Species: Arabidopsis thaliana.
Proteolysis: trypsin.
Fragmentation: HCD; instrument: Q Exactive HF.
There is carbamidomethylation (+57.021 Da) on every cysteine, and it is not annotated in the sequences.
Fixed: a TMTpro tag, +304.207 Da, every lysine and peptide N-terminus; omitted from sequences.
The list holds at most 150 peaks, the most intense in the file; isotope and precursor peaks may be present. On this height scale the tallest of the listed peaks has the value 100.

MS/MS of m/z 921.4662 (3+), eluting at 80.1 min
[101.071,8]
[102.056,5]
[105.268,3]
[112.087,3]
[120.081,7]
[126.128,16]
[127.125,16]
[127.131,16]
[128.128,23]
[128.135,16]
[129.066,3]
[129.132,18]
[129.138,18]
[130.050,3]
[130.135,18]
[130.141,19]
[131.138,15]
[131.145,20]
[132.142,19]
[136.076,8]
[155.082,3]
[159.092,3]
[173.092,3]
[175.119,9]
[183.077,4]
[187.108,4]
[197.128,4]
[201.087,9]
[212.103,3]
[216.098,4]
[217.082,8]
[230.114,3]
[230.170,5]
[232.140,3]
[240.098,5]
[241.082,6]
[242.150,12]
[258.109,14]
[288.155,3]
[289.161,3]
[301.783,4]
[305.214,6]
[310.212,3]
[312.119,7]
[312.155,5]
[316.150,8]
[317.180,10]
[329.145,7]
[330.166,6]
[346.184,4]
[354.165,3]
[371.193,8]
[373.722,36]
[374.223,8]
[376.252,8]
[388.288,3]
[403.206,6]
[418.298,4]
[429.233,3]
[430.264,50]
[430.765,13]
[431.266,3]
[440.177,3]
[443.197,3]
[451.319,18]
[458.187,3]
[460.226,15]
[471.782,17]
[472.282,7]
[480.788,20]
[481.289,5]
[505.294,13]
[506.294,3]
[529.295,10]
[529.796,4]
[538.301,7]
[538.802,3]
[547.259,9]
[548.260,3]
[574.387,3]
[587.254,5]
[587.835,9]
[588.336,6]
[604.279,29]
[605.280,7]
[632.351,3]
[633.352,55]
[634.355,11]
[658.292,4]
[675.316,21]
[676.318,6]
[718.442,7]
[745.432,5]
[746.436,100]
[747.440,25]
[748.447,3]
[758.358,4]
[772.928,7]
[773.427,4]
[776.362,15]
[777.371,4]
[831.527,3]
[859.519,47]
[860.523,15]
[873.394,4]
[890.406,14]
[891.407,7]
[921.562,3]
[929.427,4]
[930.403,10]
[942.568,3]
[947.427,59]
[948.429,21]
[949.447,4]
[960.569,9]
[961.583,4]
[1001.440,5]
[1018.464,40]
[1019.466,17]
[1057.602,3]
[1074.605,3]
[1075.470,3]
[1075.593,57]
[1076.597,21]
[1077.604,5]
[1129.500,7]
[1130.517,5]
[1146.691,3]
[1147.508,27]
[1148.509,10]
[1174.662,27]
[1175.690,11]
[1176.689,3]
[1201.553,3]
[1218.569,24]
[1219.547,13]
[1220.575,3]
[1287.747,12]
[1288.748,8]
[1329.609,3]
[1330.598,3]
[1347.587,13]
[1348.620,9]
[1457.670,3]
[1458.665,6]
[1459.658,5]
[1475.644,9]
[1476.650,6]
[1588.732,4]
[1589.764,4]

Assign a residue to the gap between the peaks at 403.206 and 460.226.
Measured gap 57.020 versus residue mass 57.021: a match to glycine (G).

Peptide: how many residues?
Its length is 26 residues.

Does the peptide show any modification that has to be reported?
No, none.

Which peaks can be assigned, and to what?
175.119 [y1 +R] | 232.140 [y2 +G] | 346.184 [y4 +GG] | 403.206 [y5 +G] | 460.226 [y6 +G] | 547.259 [y7 +S] | 604.279 [y8 +G] | 675.316 [y9 +A] | 776.362 [y10 +T] | 890.406 [y11 +N] | 947.427 [y12 +G] | 1018.464 [y13 +A] | 1147.508 [y14 +E] | 1347.587 [y16 +EA] | 1475.644 [y17 +Q] | 1588.732 [y18 +L] | 376.252 [b1 +A] | 505.294 [b2 +E] | 633.352 [b3 +Q] | 746.436 [b4 +L] | 859.519 [b5 +I] | 960.569 [b6 +T] | 1075.593 [b7 +D] | 1174.662 [b8 +V] | 1287.747 [b9 +L] | 443.197 [y6-NH3] | 587.254 [y8-NH3] | 658.292 [y9-NH3] | 758.358 [y10-H2O] | 930.403 [y12-NH3] | 1001.440 [y13-NH3] | 1129.500 [y14-H2O] | 718.442 [a4] | 831.527 [a5] | 129.066 [int. AG] | 155.082 [int. TA-H2O] | 173.092 [int. TA] | 183.077 [int. EA-H2O] | 201.087 [int. EA] | 212.103 [int. TAG-H2O] | 216.098 [int. NT] | 217.082 [int. TD] | 230.114 [int. TAG] | 240.098 [int. EQ-H2O] | 242.150 [int. QL] | 258.109 [int. EQ] | 312.155 [int. ITD-H2O] | 316.150 [int. TDV] | 329.145 [int. QEA] | 330.166 [int. ITD] | 371.193 [int. EQL] | 429.233 [int. ITDV] | 458.187 [int. QEAE] | 101.071 [immonium Q] | 102.056 [immonium E] | 112.087 [immonium R-NH3] | 305.214 [whole tag] | 126.128 [reporter] | 127.125 [reporter] | 127.131 [reporter] | 128.128 [reporter] | 128.135 [reporter] | 129.132 [reporter] | 129.138 [reporter] | 130.135 [reporter] | 130.141 [reporter] | 131.138 [reporter] | 131.145 [reporter] | 132.142 [reporter] | 506.294 [b2 M+1] | 548.260 [y7 M+1] | 605.280 [y8 M+1] | 634.355 [b3 M+1] | 676.318 [y9 M+1] | 747.440 [b4 M+1] | 748.447 [b4 M+2] | 777.371 [y10 M+1] | 860.523 [b5 M+1] | 891.407 [y11 M+1] | 948.429 [y12 M+1] | 1019.466 [y13 M+1] | 1076.597 [b7 M+1] | 1077.604 [b7 M+2] | 1148.509 [y14 M+1] | 1288.748 [b9 M+1] | 1476.650 [y17 M+1]

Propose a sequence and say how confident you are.
AEQLITDVLQEAEAGNTAGSGGGGGR, 0.99